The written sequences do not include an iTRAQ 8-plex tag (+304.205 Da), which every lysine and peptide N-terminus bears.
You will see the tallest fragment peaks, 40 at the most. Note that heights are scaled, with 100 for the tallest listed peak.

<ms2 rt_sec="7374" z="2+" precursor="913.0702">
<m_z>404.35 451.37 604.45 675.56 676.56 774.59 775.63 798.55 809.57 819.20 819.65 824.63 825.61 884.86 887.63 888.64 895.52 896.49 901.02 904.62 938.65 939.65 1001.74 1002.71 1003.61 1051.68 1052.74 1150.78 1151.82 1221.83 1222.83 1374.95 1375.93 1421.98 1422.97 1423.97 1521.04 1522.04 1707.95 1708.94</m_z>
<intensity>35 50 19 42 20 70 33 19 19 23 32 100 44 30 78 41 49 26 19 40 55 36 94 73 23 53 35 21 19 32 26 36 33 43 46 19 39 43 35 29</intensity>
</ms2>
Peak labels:
451.37,y1+
824.63,y4+
938.65,y5+
1051.68,y6+
1150.78,y7+
1221.83,y8+
1421.98,y10+
404.35,b1+
604.45,b3+
675.56,b4+
774.59,b5+
887.63,b6+
1001.74,b7+
1374.95,b10+
676.56,b4+ iso1
775.63,b5+ iso1
825.61,y4+ iso1
888.64,b6+ iso1
939.65,y5+ iso1
1002.71,b7+ iso1
1052.74,y6+ iso1
1151.82,y7+ iso1
1222.83,y8+ iso1
1375.93,b10+ iso1
1422.97,y10+ iso1
First choice: VSLAVLNPYIK
Match probability: 0.99
Chemical formula: C72[13C]14H145N19[15N]2O21
Error: -4.2 ppm
Share of listed intensity explained: 72%

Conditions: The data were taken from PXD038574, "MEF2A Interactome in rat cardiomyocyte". Sample species: Rattus norvegicus. Sample conditions: strain: Sprague Dawley; material: primary neonatal cardiomyocytes; treatment: anti-Flag immunoprecipitation; medium: DMEM/F12 with 10% fetal bovine serum; mixed conditions: 3 Flag-MEF2A transfected and 3 non-transfected control IPs. Digestion was done with trypsin. Instrument: Orbitrap Fusion, CID. Fragment masses are of low resolution, good to about 0.5 m/z.